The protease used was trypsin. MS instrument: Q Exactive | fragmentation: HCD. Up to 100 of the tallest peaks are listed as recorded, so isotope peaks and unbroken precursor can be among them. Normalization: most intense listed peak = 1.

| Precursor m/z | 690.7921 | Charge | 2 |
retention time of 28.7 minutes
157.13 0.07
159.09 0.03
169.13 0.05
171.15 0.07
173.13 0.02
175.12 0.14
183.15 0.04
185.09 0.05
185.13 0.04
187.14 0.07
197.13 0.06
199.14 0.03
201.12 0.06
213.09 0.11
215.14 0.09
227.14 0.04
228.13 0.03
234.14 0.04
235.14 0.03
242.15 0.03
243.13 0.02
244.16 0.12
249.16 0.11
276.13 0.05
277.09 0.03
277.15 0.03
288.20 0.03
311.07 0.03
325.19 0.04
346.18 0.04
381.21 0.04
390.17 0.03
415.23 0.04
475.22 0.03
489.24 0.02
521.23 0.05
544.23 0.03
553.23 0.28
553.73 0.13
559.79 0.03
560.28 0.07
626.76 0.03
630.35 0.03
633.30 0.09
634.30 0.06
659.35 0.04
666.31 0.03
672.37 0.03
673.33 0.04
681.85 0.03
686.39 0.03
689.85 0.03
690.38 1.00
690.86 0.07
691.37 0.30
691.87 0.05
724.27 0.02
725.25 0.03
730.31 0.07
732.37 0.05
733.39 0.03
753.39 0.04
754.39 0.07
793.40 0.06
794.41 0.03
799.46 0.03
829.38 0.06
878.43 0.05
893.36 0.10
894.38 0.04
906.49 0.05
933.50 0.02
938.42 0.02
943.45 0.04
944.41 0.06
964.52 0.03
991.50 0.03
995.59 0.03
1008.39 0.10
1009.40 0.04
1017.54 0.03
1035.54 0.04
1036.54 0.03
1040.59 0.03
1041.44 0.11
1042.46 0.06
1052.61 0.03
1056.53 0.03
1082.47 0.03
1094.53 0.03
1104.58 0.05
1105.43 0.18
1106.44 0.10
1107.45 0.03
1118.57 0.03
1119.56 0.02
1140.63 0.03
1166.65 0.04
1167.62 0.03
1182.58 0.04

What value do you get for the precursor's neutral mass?
A neutral mass of 1379.570 Da follows from (m/z − 1.00728) × 2.

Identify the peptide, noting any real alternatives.
1. GAFPDYSM[Oxidation]DFSK (confidence 99%)

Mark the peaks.
553.23 y9++ | 1105.43 y9+ | 553.73 y9++ iso1 | 1008.39 y8+ | 1106.44 y9+ iso1 | 893.36 y7+ | 730.31 y6+ | 276.13 b3+ | 381.21 y3+ | 1009.40 y8+ iso1 | 234.14 y2+ | 626.76 y10++ | 544.23 y9-H2O++ | 1107.45 y9+ iso2 | 666.31 y6-CH4SO+